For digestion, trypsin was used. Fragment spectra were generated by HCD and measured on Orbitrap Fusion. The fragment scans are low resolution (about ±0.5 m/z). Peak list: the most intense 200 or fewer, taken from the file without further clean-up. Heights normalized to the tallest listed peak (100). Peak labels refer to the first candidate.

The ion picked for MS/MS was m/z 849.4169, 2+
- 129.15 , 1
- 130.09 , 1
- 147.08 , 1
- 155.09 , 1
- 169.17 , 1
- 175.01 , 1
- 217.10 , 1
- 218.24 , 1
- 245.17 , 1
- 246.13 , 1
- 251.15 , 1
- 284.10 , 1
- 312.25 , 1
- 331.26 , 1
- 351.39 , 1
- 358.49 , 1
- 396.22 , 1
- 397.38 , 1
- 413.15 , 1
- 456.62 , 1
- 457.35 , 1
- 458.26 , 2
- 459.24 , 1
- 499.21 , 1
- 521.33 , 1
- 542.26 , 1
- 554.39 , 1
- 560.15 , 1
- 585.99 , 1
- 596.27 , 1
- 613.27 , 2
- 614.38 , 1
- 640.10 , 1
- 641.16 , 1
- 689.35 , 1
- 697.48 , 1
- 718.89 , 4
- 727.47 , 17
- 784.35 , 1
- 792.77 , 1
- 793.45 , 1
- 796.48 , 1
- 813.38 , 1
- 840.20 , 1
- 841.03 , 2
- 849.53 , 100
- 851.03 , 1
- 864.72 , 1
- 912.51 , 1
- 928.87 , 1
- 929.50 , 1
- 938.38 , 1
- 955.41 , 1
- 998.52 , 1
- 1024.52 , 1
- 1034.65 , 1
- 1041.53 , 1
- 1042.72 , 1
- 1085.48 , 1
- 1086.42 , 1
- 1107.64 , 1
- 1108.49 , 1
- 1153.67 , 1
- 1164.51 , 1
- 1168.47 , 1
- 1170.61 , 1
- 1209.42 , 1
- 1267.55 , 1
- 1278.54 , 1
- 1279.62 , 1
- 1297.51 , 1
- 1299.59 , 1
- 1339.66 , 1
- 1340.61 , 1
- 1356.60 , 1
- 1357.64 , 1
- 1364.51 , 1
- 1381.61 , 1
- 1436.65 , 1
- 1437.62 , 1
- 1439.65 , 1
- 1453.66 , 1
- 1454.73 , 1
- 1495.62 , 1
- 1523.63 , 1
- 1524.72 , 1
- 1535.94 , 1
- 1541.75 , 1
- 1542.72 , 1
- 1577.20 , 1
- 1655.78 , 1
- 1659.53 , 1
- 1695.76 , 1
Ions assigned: 175.01 is y1; 246.13 is y2; 499.21 is y4; 613.27 is y5; 813.38 is y7; 912.51 is y8; 521.33 is y9^2; 585.99 is y10^2; 1356.60 is y12; 1453.66 is y13; 727.47 is y13^2; 792.77 is y14^2; 245.17 is b2; 1523.63 is b14; 596.27 is y5-17; 1024.52 is y9-17; 1436.65 is y13-17; 217.10 is a2; 614.38 is y5 M+1; 1357.64 is y12 M+1; 1437.62 is y13-17 M+1; 1454.73 is y13 M+1; 1524.72 is b14 M+1
Matches:
1. LMPGEEEVAENPRAR	near certain
Monoisotopic mass: 1696.8203 Da
Bond coverage: 11 of 14
Order taken from the database: G4-E5, A9-E10, P12-R13